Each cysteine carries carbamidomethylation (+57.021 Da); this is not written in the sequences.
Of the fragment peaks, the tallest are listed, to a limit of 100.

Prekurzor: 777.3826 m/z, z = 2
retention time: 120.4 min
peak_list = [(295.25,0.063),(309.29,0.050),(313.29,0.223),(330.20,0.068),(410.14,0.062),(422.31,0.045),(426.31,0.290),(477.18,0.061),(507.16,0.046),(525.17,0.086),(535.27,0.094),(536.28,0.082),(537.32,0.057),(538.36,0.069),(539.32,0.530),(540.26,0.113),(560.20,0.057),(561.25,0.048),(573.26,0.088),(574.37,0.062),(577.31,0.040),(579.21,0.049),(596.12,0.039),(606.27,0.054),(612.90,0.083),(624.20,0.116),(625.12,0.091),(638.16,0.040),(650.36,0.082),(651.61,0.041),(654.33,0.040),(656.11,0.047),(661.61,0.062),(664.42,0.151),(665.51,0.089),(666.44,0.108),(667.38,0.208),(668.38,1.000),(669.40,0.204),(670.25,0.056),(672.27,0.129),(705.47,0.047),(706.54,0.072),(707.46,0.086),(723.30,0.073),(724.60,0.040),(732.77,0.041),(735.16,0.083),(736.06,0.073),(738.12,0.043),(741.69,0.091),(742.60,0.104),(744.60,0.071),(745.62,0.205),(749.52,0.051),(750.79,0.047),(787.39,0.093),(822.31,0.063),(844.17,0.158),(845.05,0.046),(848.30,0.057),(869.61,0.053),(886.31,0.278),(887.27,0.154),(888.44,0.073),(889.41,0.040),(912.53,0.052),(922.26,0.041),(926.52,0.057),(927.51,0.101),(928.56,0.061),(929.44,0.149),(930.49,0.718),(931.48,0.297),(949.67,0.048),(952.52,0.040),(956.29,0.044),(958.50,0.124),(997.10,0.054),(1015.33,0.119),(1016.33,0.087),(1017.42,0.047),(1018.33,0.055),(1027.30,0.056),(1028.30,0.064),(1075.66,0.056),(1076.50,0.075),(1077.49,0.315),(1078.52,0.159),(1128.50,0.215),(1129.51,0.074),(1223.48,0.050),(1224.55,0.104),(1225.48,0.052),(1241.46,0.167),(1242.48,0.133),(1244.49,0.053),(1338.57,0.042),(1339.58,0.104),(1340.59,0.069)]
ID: DVDFM(ox)YVELIQR(+10)
Confidence in the match: firm
Modifications: oxidation on M5 and a heavy SILAC label on R12; Formula: C63[13C]6H106N12[15N]4O22S; Precursor error: +2.3 ppm; Share of listed intensity explained: 56%; Cleavages seen: 9 of 11; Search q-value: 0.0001; Protein: DNA-dependent protein kinase catalytic subunit (PRKDC, P78527); Species: Homo sapiens
Assignments:
313.29  y2+
426.31  y3+
539.32  y4+
668.38  y5+
930.49  y7+
1077.49  y8+
1224.55  y9+
612.90  y9++
1339.58  y10+
330.20  b3+
477.18  b4+
624.20  b5+
787.39  b6+
886.31  b7+
1015.33  b8+
1128.50  b9+
1241.46  b10+
650.36  y5-H2O+
749.52  y6-H2O+
912.53  y7-H2O+
606.27  b5-H2O+
1223.48  b10-H2O+
596.12  a5+
540.26  y4+ M+1
669.40  y5+ M+1
887.27  b7+ M+1
931.48  y7+ M+1
1016.33  b8+ M+1
1078.52  y8+ M+1
1129.51  b9+ M+1
1225.48  y9+ M+1
1242.48  b10+ M+1
1340.59  y10+ M+1

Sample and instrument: Derived from Homo sapiens. The sample: strain: RPE-1; material: cell lysate; extract: GFP nanotrap immunoprecipitation; silac channels: GFP (light), GFP-SNX3 (medium), GFP-SNX12 (heavy). Digestion: trypsin. The mass spectrometer used was LTQ Orbitrap Velos, with CID as the fragmentation method. Fragment m/z values are accurate only to about 0.5.